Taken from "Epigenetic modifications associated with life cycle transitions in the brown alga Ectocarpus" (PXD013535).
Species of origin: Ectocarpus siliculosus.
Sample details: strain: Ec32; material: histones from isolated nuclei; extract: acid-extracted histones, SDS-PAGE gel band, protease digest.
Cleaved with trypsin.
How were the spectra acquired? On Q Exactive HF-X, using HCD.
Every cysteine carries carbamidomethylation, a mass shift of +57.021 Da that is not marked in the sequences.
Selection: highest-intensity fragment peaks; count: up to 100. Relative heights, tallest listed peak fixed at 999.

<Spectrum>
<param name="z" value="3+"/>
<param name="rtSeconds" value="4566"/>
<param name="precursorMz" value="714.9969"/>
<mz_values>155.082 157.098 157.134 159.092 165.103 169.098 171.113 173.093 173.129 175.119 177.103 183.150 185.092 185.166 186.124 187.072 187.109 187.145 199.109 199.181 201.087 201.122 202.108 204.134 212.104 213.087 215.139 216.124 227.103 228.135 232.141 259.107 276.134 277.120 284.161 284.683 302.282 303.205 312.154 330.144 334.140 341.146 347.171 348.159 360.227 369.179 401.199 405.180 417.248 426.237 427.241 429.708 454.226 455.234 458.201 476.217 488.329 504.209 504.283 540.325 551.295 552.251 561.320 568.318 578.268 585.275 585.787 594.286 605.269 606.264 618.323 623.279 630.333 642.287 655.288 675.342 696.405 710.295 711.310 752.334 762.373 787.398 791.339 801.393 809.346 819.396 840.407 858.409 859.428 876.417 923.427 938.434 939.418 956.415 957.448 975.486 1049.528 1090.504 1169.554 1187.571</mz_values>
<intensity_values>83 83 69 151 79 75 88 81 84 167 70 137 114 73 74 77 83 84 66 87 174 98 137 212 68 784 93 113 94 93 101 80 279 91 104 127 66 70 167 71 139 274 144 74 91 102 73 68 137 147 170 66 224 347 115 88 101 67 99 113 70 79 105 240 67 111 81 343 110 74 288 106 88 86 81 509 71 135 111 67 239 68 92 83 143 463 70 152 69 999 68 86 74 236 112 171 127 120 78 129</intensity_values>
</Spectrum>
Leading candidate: EAFQFEGFPDVGGSGGGSGGVGK
Confidence: very high
Modifications: none
Molecular formula: C94H135N25O33
Monoisotopic mass: 2141.9654 Da
Error: +1.6 ppm
Organism: Ectocarpus siliculosus
Residues the ladder does not order: E1-A2, G22-K23
Ion assignments: {"int(VG)": 157.098, "a(2)": 173.093, "int(PD-CO)": 185.092, "y(2)-H2O": 186.124, "int(EG)": 187.072, "y(2)-NH3": 187.109, "b(2)": 201.087, "y(2)": 204.134, "int(PD)": 213.087, "int(FE-H2O)": 259.107, "int(FQ)": 276.134, "int(FE)": 277.120, "y(3)": 303.205, "int(PDV)": 312.154, "b(3)-H2O": 330.144, "int(FEG)": 334.140, "int(AFQ)": 347.171, "b(3)": 348.159, "y(4)": 360.227, "int(PDVG)": 369.179, "y(11)-H2O++": 401.199, "int(QFE)": 405.180, "y(5)": 417.248, "y(12)-H2O++": 429.708, "b(4)-H2O": 458.201, "b(4)": 476.217, "y(6)": 504.283, "y(15)-H2O++": 585.275, "y(15)++": 594.286, "b(5)-H2O": 605.269, "b(5)-NH3": 606.264, "y(8)": 618.323, "b(5)": 623.279, "y(9)": 675.342, "b(6)": 752.334, "y(10)": 762.373, "b(7)-H2O": 791.339, "y(11)-H2O": 801.393, "b(7)": 809.346, "y(11)": 819.396, "y(12)-H2O": 858.409, "y(12)": 876.417, "b(8)": 956.415, "y(13)": 975.486, "y(14)": 1090.504, "y(15)-H2O": 1169.554, "y(15)": 1187.571}